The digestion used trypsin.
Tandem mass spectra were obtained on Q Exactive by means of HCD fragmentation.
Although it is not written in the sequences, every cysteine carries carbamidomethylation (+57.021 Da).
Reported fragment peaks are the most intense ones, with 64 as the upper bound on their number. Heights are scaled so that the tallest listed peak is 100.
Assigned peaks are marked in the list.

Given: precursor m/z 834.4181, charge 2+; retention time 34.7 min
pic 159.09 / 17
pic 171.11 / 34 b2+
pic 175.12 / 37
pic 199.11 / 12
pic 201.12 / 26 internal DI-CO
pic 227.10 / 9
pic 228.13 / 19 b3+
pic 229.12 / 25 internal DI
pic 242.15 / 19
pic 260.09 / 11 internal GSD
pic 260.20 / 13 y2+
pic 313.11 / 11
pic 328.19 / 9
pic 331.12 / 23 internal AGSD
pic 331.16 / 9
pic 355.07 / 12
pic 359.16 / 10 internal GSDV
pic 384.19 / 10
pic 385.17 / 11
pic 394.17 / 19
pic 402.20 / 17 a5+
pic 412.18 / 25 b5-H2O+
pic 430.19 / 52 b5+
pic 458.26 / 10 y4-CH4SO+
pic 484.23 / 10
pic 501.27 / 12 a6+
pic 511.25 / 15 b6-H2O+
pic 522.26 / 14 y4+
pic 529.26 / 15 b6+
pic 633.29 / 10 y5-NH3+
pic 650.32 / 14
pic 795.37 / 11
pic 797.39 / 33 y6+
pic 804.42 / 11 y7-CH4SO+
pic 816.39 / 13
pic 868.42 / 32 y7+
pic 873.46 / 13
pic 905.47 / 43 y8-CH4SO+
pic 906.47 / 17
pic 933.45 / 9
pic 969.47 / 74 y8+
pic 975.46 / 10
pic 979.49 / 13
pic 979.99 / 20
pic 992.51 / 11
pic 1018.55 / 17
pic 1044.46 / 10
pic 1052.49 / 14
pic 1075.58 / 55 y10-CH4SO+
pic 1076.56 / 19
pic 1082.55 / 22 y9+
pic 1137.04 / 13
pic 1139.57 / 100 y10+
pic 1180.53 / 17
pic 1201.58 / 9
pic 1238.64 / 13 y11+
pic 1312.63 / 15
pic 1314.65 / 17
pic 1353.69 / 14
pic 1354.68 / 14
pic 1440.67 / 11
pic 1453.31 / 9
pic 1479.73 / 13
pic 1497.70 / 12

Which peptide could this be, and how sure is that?
VAGSDVGITAFQM[Oxidation]DIK
Certainty: secure